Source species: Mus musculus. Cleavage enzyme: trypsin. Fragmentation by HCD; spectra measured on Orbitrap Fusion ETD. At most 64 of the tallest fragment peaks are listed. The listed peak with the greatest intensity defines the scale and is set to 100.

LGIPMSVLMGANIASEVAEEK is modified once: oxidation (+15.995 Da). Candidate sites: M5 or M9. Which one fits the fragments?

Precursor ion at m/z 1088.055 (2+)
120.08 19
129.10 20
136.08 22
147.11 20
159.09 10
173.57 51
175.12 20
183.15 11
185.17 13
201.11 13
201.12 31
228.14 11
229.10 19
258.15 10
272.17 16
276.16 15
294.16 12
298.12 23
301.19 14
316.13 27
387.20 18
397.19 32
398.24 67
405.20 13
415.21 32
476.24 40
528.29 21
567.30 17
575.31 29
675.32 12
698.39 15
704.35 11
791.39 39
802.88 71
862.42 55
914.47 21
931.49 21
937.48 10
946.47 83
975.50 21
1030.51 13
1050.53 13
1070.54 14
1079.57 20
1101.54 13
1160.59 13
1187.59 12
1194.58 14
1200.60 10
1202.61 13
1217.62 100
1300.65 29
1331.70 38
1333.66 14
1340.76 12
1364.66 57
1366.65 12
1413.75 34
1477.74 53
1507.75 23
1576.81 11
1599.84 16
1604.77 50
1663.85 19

On the basis of y13+ at 1364.66, y14+ at 1477.74 and y16+ at 1663.85, the site that fits is M9, not M5. M9 is the site: LGIPMSVLM(ox)GANIASEVAEEK.

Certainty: 99%
Ions assigned:
1217.62: y12+
946.47: y18++
1364.66: y13+
862.42: y8+
1477.74: y14+
476.24: y4+
791.39: y7+
415.21: internal PMSV
575.31: y5+
1300.65: y13-CH4SO+
316.13: internal PMS
298.12: internal PMS-H2O
914.47: y18-CH4SO++
528.29: internal PMSVL
975.50: y9+
147.11: y1+
129.10: y1-H2O+
1079.57: precursor-NH3++
1663.85: y16+
387.20: y3-H2O+
1599.84: y16-CH4SO+
276.16: y2+
698.39: b7+
405.20: y3+
1160.59: y11+
675.32: internal PMSVLM(ox)
1576.81: y15+
704.35: y6+
937.48: y18-H2O++
258.15: y2-H2O+
1200.60: b12+